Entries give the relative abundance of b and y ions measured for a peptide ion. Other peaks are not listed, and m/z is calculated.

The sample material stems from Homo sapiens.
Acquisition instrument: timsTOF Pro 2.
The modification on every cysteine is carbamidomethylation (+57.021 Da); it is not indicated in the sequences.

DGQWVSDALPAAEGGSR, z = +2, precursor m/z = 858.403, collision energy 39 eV
[301.114:303] [b3]
[376.194:415] [y4]
[487.194:684] [b4]
[505.237:596] [y5]
[576.274:429] [y6]
[586.262:999] [b5]
[647.311:437] [y7]
[673.294:390] [b6]
[744.363:609] [y8]
[788.321:534] [b7]
[857.448:465] [y9]
[859.358:545] [b8]
[928.485:231] [y10]
[972.442:273] [b9]
[1043.512:33] [y11]
[1130.544:426] [y12]
[1140.532:237] [b11]
[1229.612:170] [y13]
[1415.691:326] [y14]

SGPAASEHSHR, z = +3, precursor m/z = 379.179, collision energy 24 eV
[376.675:740] [y6++]
[399.210:751] [y3]
[412.194:893] [y7++]
[447.712:771] [y8++]
[496.239:862] [y9++]
[524.750:756] [y10++]
[536.269:999] [y4]
[665.311:751] [y5]
[752.343:634] [y6]
[823.381:441] [y7]
[894.418:517] [y8]

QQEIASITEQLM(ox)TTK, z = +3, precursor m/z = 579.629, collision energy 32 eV
[349.208:343] [y3]
[496.244:377] [y4]
[499.251:503] [b4]
[570.288:992] [b5]
[584.300:622] [y10++]
[609.328:486] [y5]
[657.320:262] [b6]
[737.386:999] [y6]
[770.404:384] [b7]
[866.429:265] [y7]
[871.452:296] [b8]
[967.477:211] [y8]
[1080.561:187] [y9]

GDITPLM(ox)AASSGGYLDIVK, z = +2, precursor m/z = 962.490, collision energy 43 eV
[286.140:692] [b3]
[387.187:776] [b4]
[484.240:675] [b5]
[744.360:324] [b7]
[886.434:670] [b9]
[951.515:709] [y9]
[1038.547:999] [y10]
[1109.584:659] [y11]

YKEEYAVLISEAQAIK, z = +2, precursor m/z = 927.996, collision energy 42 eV
[292.166:999] [b2]
[421.208:633] [b3]
[530.330:497] [y5]
[550.251:642] [b4]
[659.372:605] [y6]
[713.314:549] [b5]
[746.404:446] [y7]
[784.351:638] [b6]
[859.488:431] [y8]
[883.420:685] [b7]
[972.572:413] [y9]
[1071.641:516] [y10]
[1109.588:47] [b9]
[1434.784:441] [y13]
[1563.826:596] [y14]

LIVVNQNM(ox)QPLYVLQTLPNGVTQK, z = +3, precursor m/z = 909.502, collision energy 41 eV
[227.175:999] [b2]
[326.244:602] [b3]
[376.219:448] [y3]
[532.309:519] [y5]
[743.405:500] [y7]
[781.457:279] [b7]
[856.489:452] [y8]
[928.492:433] [b8]
[957.536:519] [y9]
[1056.551:464] [b9]
[1085.595:429] [y10]

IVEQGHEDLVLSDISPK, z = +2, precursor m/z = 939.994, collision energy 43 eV
[559.309:562] [y5]
[646.341:807] [y6]
[664.341:999] [b6]
[793.384:384] [b7]
[858.493:642] [y8]
[908.411:609] [b8]
[1233.647:642] [b11]
[1409.727:774] [y13]
[1548.790:450] [b14]